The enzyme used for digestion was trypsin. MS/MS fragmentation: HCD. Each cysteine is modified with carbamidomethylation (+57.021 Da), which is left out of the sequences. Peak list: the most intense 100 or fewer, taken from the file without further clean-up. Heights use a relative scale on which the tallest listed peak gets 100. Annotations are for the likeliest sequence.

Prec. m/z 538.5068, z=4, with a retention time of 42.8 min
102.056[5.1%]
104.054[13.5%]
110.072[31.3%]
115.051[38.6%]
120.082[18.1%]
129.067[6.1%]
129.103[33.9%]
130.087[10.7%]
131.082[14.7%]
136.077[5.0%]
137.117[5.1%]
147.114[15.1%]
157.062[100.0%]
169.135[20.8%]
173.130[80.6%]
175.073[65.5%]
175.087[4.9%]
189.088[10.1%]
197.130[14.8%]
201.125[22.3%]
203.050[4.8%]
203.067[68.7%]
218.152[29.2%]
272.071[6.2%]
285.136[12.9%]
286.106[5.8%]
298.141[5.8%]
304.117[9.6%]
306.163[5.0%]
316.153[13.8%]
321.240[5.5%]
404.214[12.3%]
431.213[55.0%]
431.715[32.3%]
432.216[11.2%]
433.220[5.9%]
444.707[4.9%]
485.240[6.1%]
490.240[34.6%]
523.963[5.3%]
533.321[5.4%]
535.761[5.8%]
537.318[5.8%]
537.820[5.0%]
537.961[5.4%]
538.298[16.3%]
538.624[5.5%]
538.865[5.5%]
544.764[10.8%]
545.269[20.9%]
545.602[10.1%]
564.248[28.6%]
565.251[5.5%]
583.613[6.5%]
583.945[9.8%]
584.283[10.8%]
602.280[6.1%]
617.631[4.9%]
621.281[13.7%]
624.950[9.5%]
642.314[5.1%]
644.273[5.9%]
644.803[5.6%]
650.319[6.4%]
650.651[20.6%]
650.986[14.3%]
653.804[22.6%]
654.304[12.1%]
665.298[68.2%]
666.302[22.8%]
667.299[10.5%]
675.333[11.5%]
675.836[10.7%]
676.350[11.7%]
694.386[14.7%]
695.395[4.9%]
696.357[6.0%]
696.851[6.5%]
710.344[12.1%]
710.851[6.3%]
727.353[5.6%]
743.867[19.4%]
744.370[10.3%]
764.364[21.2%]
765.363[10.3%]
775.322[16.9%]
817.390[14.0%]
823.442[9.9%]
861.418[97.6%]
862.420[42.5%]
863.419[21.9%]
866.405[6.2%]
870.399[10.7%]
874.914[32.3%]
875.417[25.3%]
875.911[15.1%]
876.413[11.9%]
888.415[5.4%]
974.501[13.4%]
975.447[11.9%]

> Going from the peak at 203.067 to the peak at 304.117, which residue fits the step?
Here the gap is 101.050, a match for threonine (T) with its residue mass of 101.048.

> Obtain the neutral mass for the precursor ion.
The value is 2149.998 Da, the product of (m/z − 1.00728) and 4.

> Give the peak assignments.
{"102.056": "imm. E", "110.072": "imm. H", "120.082": "imm. F", "129.103": "y1-H2O", "130.087": "y1-NH3", "147.114": "y1", "169.135": "int. PV-CO", "175.073": "a2", "197.130": "int. PV", "201.125": "y2-NH3", "203.067": "b2", "218.152": "y2", "285.136": "int. FH", "286.106": "b3-H2O", "298.141": "int. DTV-H2O", "304.117": "b3", "316.153": "int. DTV", "404.214": "y4", "431.213": "y8^2+", "431.715": "y8^2+ isotope", "432.216": "y8^2+ 2nd isotope", "545.269": "y14^3+", "545.602": "y14^3+ isotope", "564.248": "y5", "565.251": "y5 isotope", "583.613": "y15^3+", "583.945": "y15^3+ isotope", "584.283": "y15^3+ 2nd isotope", "602.280": "b16^3+", "644.273": "int. PVTCGE", "650.319": "y17^3+", "665.298": "y6", "666.302": "y6 isotope", "667.299": "y6 2nd isotope", "675.333": "y12^2+", "675.836": "y12^2+ isotope", "743.867": "b13^2+", "744.370": "b13^2+ isotope", "764.364": "y7", "765.363": "y7 isotope", "817.390": "y14^2+", "861.418": "y8", "862.420": "y8 isotope", "863.419": "y8 2nd isotope", "866.405": "y15-NH3^2+", "874.914": "y15^2+", "875.417": "y15^2+ isotope", "875.911": "y15^2+ 2nd isotope", "876.413": "y15^2+ 3rd isotope", "974.501": "y9"}

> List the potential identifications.
SDTVDFHCSKLPVTCGEAK (prob. 99%)